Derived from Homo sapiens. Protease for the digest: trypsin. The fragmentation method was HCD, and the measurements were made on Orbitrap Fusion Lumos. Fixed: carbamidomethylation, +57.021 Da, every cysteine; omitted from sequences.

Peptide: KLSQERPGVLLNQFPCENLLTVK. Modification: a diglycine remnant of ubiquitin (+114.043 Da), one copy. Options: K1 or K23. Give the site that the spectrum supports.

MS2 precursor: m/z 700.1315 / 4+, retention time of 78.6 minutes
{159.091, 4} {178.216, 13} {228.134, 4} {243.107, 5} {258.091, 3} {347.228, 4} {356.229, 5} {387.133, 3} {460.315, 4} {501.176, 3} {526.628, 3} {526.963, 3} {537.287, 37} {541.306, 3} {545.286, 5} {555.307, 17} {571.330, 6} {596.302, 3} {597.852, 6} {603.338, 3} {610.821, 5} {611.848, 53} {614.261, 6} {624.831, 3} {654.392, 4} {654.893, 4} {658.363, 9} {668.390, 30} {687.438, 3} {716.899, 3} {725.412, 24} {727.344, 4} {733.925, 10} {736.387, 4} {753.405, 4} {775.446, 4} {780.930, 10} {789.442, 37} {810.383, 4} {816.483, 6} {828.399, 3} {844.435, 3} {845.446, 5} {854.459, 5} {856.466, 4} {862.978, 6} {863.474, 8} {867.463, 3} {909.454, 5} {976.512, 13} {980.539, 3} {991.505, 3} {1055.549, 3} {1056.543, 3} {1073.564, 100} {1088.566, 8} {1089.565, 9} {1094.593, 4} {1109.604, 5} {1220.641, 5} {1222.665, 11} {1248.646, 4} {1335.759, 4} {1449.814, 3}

The modified residue is K1: K[+114.0429]LSQERPGVLLNQFPCENLLTVK. The ion evidence from y9^2+ at 537.287, b10^2+ at 611.848 and y9 at 1073.564 matches a modified K1 and not a modification on K23.

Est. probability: 0.99
Fragment assignments:
228.134 int LN
243.107 int NQ
258.091 int PC
347.228 y3
356.229 b2
387.133 int PCE
460.315 y4
501.176 int PCEN
526.628 b13^3+
526.963 b13^3+ isotope
537.287 y9^2+
555.307 b9^2+
603.338 b10-NH3^2+
610.821 y10^2+
611.848 b10^2+
614.261 int PCENL
668.390 b11^2+
687.438 y6
716.899 b12-NH3^2+
725.412 b12^2+
727.344 int PCENLL
780.930 b13-NH3^2+
789.442 b13^2+
816.483 y7
854.459 b14-NH3^2+
856.466 b6
862.978 b14^2+
863.474 b14^2+ isotope
976.512 y8
991.505 b16^2+
1055.549 y9-H2O
1056.543 y9-NH3
1073.564 y9
1109.604 b9
1220.641 y10
1335.759 b11
1449.814 b12